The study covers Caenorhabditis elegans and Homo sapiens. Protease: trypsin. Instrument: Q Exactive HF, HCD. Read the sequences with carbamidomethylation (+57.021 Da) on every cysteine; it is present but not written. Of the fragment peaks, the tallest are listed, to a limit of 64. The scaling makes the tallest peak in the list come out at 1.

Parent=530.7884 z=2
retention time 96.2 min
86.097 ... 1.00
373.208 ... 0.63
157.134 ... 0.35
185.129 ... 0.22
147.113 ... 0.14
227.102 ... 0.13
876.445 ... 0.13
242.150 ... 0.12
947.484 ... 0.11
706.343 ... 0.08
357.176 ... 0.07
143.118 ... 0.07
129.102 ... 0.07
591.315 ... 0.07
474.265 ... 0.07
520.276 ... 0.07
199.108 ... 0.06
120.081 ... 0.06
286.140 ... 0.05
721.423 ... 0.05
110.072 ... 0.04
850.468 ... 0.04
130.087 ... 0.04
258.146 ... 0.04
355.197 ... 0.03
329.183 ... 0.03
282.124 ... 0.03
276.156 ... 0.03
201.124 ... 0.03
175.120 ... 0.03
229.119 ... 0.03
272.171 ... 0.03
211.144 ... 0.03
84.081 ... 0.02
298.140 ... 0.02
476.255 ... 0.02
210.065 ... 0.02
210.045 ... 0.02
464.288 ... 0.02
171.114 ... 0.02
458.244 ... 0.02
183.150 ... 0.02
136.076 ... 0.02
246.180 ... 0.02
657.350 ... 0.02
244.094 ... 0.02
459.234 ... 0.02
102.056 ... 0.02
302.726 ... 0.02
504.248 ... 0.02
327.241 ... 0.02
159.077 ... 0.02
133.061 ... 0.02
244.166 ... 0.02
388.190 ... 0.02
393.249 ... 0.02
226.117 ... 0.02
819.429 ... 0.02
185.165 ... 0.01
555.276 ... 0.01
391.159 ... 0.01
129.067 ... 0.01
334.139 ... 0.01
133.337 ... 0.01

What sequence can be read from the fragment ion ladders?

Taking the precursor at m/z 530.7884 with its charge of 2+, we get a neutral mass of 1059.562 Da.

y series, read from the C-terminus, beginning at water plus a proton (19.018):
y1 147.113: +128.095 = K
y2 276.156: +129.043 = E
y3 373.208: +97.052 = P
y4 520.276: +147.068 = F
y5 591.315: +71.039 = A
y6 706.343: +115.028 = D
y7 819.429: +113.086 = L/I
y8 876.445: +57.016 = G
y9 947.484: +71.039 = A
Subtract the last y ion from the whole peptide (MH+): 113.09 = L/I

With a proton (1.007) as the starting point, the b ladder from the N-terminus reads:
b2 185.129: +184.122 = a mass that would fit A + L/I
b3 242.150: +57.021 = G

The peptide comes out as IAGLDAFPEK, calculated mass 1059.560 Da. The steps do not tell L from I, so the letters chosen there are not shown by the ladders.

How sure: 99%
Peak identities:
84.08 imm. K-NH3
86.10 imm. L/I
102.06 imm. E
120.08 imm. F
129.07 internal-AG
129.10 y1-H2O
130.09 y1-NH3
143.12 internal-GL-CO
147.11 y1
157.13 a2
171.11 internal-GL
185.13 b2
199.11 internal-PE-CO
201.12 internal-LD-CO
227.10 internal-PE
229.12 internal-LD
242.15 b3
258.15 y2-H2O
276.16 y2
286.14 internal-GLD
334.14 internal-DAF
355.20 y3-H2O
357.18 internal-AGLD
373.21 y3
520.28 y4
591.32 y5
706.34 y6
819.43 y7
876.45 y8
947.48 y9